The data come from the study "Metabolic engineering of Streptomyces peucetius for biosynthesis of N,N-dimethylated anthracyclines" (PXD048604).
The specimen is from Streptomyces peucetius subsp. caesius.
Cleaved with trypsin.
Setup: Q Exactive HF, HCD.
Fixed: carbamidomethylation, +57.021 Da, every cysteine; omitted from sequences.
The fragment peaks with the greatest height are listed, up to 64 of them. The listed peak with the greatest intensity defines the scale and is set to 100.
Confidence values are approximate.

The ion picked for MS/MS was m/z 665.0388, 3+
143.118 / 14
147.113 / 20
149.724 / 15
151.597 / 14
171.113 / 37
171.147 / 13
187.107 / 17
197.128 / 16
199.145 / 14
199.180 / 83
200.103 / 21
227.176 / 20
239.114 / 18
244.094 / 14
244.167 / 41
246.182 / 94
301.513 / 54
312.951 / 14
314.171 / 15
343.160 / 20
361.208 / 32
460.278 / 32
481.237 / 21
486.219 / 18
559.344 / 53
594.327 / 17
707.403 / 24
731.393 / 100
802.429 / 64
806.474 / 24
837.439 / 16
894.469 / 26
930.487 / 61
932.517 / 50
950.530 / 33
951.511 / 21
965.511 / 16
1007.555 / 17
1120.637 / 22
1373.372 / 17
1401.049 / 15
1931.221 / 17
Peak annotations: y1 +K at 147.113; y2 +V at 246.182; y3 +D at 361.208; y4 +V at 460.278; y5 +V at 559.344; y7 +GD at 731.393; y8 +A at 802.429; y10 +GA at 930.487; b2 +II at 227.176; b6 at 707.403; b7 +V at 806.474; b9 +SG at 950.530; b11 +LG at 1120.637; b9-H2O at 932.517; a2 at 199.180; internal-GL-CO at 143.118; internal-GL at 171.113; internal-VV-CO at 171.147; internal-VS at 187.107; internal-VV at 199.145; internal-GAA at 200.103; internal-TH at 239.114; internal-AGD at 244.094; internal-DVV at 314.171; internal-AGDV at 343.160; internal-LTHE at 481.237
Peptide call: IILTHEVSGLGAAGDVVDVK 99%
Formula: C88H149N23O29
Error: +2.7 ppm
Matched intensity: 73%
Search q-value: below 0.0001
Taxon: Streptomyces peucetius
Measured neutral mass: 1992.095 Da
Residues whose order the peaks leave open: L3-E6, S8-G9, G14-D15